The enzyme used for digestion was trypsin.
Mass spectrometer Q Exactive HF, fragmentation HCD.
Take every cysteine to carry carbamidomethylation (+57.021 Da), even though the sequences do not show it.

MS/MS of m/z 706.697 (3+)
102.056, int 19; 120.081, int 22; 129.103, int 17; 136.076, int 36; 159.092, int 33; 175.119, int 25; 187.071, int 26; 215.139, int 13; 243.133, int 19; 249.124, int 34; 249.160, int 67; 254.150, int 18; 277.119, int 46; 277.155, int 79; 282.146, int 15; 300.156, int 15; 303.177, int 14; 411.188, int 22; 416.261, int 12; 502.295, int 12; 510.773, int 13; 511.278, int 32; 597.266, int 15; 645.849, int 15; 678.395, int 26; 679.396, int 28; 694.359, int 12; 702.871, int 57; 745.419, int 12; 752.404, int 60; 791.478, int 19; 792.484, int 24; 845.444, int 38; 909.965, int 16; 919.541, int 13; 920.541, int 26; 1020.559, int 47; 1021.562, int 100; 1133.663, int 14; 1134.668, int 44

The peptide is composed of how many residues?
Number of residues: 18.

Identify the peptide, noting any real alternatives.
EGLEWVNTTETLKDVIDR
Estimated confidence: secure

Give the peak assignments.
175.119 (y1) | 502.295 (y4) | 745.419 (y6) | 645.849 (y11(2+)) | 702.871 (y12(2+)) | 752.404 (y13(2+)) | 845.444 (y14(2+)) | 909.965 (y15(2+)) | 187.071 (b2) | 300.156 (b3) | 694.359 (y12-17(2+)) | 282.146 (b3-18) | 411.188 (b4-18) | 597.266 (b5-18) | 102.056 (a1) | 159.092 (immonium W)

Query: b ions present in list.
b2 and b3.

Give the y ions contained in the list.
y1, y4, y6, y11, y12, y13, y14 and y15.